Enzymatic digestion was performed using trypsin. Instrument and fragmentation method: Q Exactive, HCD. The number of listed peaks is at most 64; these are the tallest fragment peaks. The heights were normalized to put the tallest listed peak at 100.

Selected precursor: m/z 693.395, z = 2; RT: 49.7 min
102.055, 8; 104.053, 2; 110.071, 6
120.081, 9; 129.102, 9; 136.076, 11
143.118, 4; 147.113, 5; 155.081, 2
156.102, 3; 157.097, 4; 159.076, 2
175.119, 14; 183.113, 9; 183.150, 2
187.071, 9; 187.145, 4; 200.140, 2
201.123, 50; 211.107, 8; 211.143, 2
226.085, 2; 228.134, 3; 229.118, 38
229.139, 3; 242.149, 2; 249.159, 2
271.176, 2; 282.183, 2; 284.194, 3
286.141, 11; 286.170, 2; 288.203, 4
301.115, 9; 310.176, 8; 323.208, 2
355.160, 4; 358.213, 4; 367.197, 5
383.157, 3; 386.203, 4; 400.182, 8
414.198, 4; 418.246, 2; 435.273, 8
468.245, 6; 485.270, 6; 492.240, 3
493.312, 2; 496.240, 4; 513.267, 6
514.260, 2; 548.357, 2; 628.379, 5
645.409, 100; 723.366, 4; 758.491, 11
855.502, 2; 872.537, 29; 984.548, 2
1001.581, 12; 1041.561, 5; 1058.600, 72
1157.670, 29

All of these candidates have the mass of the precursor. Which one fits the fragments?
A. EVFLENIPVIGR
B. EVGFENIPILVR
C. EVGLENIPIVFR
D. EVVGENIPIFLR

Option D. Count the b and y ions that match: 4 for A, 4 for B, 4 for C and 11 for D.

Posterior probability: 99%
Marked peaks: {"a1+": 102.055, "immonium F": 120.081, "int(VG-CO)": 129.102, "int(VG)": 157.097, "int(GE-CO)": 159.076, "y1+": 175.119, "int(IP-CO)": 183.150, "int(GE)": 187.071, "int(NI-CO)": 200.140, "a2+": 201.123, "b2-H2O+": 211.107, "int(IP)": 211.143, "int(NI)": 228.134, "b2+": 229.118, "y2-NH3+": 271.176, "int(VGE)": 286.141, "y2+": 288.203, "int(GEN)": 301.115, "b3-H2O+": 310.176, "int(PIF)": 358.213, "b4-H2O+": 367.197, "int(VGEN)": 400.182, "int(GENI)": 414.198, "y3-NH3+": 418.246, "y3+": 435.273, "b5-H2O+": 496.240, "y4+": 548.357, "y5-NH3+": 628.379, "y5+": 645.409, "b7-H2O+": 723.366, "y6+": 758.491, "y7-NH3+": 855.502, "y7+": 872.537, "y8-NH3+": 984.548, "y8+": 1001.581, "y9+": 1058.600, "y10+": 1157.670}